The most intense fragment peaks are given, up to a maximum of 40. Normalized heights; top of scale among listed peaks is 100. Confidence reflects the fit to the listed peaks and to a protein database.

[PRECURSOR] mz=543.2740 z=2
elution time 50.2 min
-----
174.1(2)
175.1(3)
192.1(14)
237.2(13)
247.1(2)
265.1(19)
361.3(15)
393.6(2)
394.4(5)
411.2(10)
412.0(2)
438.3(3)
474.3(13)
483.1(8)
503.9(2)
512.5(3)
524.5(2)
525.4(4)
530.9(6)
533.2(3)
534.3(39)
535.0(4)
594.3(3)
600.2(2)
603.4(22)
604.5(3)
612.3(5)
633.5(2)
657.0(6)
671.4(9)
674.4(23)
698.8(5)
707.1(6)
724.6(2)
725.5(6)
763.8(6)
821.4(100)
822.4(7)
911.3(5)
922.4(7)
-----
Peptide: YTFAELWR, secure, 99%
Modified residues: none
Theoretical neutral mass: 1084.5342 Da
Matched intensity: 78%
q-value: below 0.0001
Marked peaks: y1 at 175.1 | a2 at 237.2 | b2-H2O at 247.1 | b2 at 265.1 | y2 at 361.3 | b3-H2O at 394.4 | y6^2 at 411.2 | y3 at 474.3 | b4 at 483.1 | parent-H2O^2 at 534.3 | b5-H2O at 594.3 | y4 at 603.4 | y4 isotope at 604.5 | b5 at 612.3 | y5 at 674.4 | b6 at 725.5 | y6 at 821.4 | y6 isotope at 822.4 | b7 at 911.3 | y7 at 922.4

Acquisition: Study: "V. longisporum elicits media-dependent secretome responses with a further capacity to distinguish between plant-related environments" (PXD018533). The sample derives from Verticillium longisporum. Supernatant proteins precipitated with TCA/acetone, separated by 12% SDS-PAGE, lanes cut into ten slices, in-gel trypsin digestion; C18 PepMap nano-LC with LTQ Velos Pro MS/MS; Proteome Discoverer Sequest/Mascot search, spectral counting. Conditions of this sample: strain: Vl43; material: culture supernatant (exoproteome); medium: simulated xylem medium; time: 4 days in test medium after 4 days pre-culture. Peptides were generated by digestion with trypsin. Which instrument and fragmentation? LTQ Orbitrap Velos and CID. Fragment tolerance: 0.5 m/z.